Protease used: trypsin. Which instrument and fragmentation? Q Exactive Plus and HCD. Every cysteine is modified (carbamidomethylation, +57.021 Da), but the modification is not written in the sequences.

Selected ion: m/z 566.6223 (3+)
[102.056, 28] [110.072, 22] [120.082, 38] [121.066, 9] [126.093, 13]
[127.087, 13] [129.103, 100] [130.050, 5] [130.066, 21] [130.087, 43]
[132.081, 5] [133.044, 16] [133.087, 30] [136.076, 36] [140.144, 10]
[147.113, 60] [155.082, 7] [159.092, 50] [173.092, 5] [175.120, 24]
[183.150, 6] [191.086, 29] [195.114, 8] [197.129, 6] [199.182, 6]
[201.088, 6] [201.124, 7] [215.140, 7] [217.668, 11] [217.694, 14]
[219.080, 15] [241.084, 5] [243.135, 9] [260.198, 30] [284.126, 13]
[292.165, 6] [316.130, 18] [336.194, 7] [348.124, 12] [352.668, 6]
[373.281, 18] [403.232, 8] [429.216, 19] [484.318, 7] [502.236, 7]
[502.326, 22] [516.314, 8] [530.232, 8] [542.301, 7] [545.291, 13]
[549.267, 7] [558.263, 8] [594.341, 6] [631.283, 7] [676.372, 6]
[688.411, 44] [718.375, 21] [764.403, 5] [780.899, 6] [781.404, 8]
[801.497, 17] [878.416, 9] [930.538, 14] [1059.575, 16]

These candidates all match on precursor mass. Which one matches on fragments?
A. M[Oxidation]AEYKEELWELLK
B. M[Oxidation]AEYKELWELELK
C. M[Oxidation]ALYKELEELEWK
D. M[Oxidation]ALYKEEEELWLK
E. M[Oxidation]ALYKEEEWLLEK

Pick A, M[Oxidation]AEYKEELWELLK. Count of matched b and y ions: 11 for A, 8 for B, 2 for C, 4 for D and 4 for E.

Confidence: 99%
Peak labels:
102.056  immonium E
129.103  y1-H2O
130.087  y1-NH3
136.076  immonium Y
147.113  y1
155.082  b2-CH4SO
159.092  immonium W
173.092  internal-AE-CO
191.086  a2
201.088  internal-AE
215.140  internal-EL-CO
219.080  b2
243.135  internal-EL
260.198  y2
284.126  b3-CH4SO
292.165  internal-YK
316.130  internal-WE
336.194  y5-NH3^2
348.124  b3
373.281  y3
429.216  internal-ELW
484.318  y4-H2O
502.326  y4
542.301  internal-LWEL
545.291  precursor-CH4SO^3
558.263  internal-EELW
594.341  y9^2
688.411  y5
801.497  y6
930.538  y7
1059.575  y8